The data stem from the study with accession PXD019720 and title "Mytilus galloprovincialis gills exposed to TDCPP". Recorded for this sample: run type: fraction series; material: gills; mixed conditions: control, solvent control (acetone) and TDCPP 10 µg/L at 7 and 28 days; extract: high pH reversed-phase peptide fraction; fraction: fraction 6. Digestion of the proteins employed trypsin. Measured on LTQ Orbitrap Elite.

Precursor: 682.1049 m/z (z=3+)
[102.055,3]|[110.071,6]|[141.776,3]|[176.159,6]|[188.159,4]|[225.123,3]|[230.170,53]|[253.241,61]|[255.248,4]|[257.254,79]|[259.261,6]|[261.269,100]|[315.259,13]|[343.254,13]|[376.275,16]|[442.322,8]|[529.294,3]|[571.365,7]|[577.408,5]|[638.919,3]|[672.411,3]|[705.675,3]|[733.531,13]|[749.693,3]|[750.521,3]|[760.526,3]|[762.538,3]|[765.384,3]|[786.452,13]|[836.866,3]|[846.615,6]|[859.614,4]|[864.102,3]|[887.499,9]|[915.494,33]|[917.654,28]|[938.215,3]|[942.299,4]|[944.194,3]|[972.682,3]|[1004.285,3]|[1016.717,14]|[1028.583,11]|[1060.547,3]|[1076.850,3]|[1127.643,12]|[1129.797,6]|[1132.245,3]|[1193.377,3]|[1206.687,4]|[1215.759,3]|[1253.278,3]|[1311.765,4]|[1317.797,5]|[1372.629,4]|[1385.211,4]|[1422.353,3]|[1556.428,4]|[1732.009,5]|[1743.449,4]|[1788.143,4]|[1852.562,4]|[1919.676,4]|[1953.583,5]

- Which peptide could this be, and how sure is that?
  {"[TMT6plex]-LVETNELVAIK[TMT6plex]K[TMT6plex]": "firm, 99%"}

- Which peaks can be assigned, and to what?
  imm(E) 102.055; intact tag 230.170; a1 315.259; b1 343.254; y1 376.275; b2 442.322; b3 571.365; b4 672.411; y2 733.531; b5 786.452; y3 846.615; a6 887.499; b6 915.494; y4 917.654; y5 1016.717; b7 1028.583; b8 1127.643; y6 1129.797; b10 1311.765